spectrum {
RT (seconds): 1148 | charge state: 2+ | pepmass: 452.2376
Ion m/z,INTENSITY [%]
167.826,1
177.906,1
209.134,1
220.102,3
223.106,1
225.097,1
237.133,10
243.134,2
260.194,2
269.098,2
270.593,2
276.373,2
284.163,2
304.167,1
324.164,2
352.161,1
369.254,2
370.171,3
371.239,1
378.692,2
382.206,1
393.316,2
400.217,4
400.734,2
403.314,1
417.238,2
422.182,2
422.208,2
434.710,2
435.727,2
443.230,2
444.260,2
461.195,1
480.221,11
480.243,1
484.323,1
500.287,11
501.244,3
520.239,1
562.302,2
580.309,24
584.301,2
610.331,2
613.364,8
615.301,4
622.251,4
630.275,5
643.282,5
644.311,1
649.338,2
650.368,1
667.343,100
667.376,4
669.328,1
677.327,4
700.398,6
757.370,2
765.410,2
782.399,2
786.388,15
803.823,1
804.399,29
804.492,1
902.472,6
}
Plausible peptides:
#1 VHSYLER	99%
Mods: none | Calculated monoisotopic mass: 902.4610 Da | Error: -0.4 ppm | Explained intensity: 60% | Bond coverage: 5 of 6 | Protein match: Lysine-specific histone demethylase 1A (KDM1A, O60341) | Measured neutral mass: 902.461 Da
Peaks accounted for: [(225.10, "int HS"), (237.13, "b_2"), (243.13, "int LE"), (304.17, "y_2"), (324.16, "b_3"), (400.22, "y_3-NH3"), (417.24, "y_3"), (443.23, "prec-H2O^2"), (501.24, "int HSYL"), (562.30, "y_4-H2O"), (580.31, "y_4"), (649.34, "y_5-H2O"), (667.34, "y_5"), (786.39, "y_6-H2O"), (804.40, "y_6")]

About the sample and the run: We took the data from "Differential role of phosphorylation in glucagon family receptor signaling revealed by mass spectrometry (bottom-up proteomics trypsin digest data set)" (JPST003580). Sample source (organism): Homo sapiens. Experimental condition: strain: FreeStyle 293-F; material: cells; treatment: GIP (1-42); dose: 1 µM; time: 10 min. Proteolytic enzyme: trypsin.